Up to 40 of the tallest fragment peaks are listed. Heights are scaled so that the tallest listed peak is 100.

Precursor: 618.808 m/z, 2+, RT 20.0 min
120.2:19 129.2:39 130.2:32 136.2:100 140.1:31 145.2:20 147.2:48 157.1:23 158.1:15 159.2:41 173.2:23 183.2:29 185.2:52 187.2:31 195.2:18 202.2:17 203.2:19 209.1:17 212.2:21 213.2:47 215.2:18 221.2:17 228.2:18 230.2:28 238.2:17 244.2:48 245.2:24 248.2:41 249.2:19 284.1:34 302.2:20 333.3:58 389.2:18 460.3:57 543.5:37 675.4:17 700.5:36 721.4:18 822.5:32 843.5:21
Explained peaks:
- y1, 147.2
- y2, 248.2
- y4, 460.3
- y6, 721.4
- y7, 822.5
- b3, 302.2
- y1-H2O, 129.2
- y2-H2O, 230.2
- b2-H2O, 213.2
- b3-H2O, 284.1
- a2, 203.2
- F immonium, 120.2
Proposed sequence: ETALTFNPDTK
Estimated confidence: 99%
Backbone bonds with an ion: 6 of 10; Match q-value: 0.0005; From protein: SUMO-activating enzyme subunit (409191, A0A7M7GWB3); Residues: 80-90; Observed mass: 1235.601 Da

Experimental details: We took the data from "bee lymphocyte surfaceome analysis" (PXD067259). Source organism: Apis mellifera. The study maps the cell surface proteome (surfaceome) of honey bee hemocytes to catalogue proteins that mediate immune cell interactions. Hemocytes were shaved with trypsin to release surface peptides, which were analysed by shotgun proteomics alongside transcriptomics. Conditions of this sample: material: hemocytes; extract: cell-surface tryptic shaving peptides. The protease here was trypsin. The measurements used Orbitrap Exploris 240 as the mass spectrometer and HCD for fragmentation. Low-resolution MS/MS; allow 0.5 m/z on fragment masses.